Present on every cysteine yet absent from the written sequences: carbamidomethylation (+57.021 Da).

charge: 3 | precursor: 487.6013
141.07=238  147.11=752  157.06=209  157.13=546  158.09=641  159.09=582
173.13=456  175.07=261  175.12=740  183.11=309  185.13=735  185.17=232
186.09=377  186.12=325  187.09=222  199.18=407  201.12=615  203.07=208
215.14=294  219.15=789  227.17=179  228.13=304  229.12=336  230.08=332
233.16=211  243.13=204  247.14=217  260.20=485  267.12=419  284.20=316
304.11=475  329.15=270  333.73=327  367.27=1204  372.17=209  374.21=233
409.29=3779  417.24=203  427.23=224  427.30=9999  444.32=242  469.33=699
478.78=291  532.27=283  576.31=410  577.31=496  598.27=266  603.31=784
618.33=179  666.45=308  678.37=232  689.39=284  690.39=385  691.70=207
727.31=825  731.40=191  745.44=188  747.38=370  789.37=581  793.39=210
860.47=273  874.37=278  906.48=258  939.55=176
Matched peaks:
147.11: y1
201.12: a2
229.12: b2
260.20: y2
678.37: y6
793.39: y7
906.48: y8
Peptide: LDNVLLDHSGHIK
Probability: 90%
Alternatives: none close
Chemical formula: C64H105N19O20
Explained intensity: 8%
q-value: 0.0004

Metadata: The sample is from Bos taurus. Conditions of this sample: material: anterior pituitary; treatment: high plane of nutrition; time: 21 weeks of age. The sample was digested using trypsin. Run on Q Exactive HF, fragmented with HCD.